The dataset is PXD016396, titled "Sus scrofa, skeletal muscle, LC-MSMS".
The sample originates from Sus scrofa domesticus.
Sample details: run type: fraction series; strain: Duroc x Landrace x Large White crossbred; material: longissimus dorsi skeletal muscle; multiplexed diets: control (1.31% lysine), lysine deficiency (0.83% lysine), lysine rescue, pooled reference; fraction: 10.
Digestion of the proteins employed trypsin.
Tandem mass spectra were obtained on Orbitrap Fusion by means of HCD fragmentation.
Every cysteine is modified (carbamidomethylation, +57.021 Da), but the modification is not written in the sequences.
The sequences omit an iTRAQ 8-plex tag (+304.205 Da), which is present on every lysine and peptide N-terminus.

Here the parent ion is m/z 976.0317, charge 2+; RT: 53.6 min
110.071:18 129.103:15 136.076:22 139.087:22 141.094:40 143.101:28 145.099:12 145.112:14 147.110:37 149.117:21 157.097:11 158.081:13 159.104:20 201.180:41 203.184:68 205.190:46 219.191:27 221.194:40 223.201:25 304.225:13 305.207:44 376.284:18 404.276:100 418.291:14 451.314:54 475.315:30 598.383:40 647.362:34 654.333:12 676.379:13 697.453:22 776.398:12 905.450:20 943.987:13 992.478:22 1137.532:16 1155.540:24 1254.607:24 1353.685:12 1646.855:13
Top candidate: VAGDEESYVVFK
Certainty: 99%
Other possibilities: none
Modified residues: only the fixed ones
Elemental formula: C75[13C]14H139N19[15N]2O27
Theoretical neutral mass: 1950.0560 Da
Precursor mass error: -3.6 ppm
Backbone bonds with an ion: 10 of 11
Protein match: Creatine kinase M-type (CKM, Q5XLD3)
Protein positions: 75-86
Organism: Sus scrofa
Specificity: one end was not made by the enzyme
Interpreted peaks:
b1	404.276
y1	451.314
y2	598.383
b4	647.362
b2	475.315
b8	1155.540
b9	1254.607
y3	697.453
b7	992.478
imm(Y)	136.076
b6	905.450
a1	376.284
b8-H2O	1137.532
b10	1353.685
b5	776.398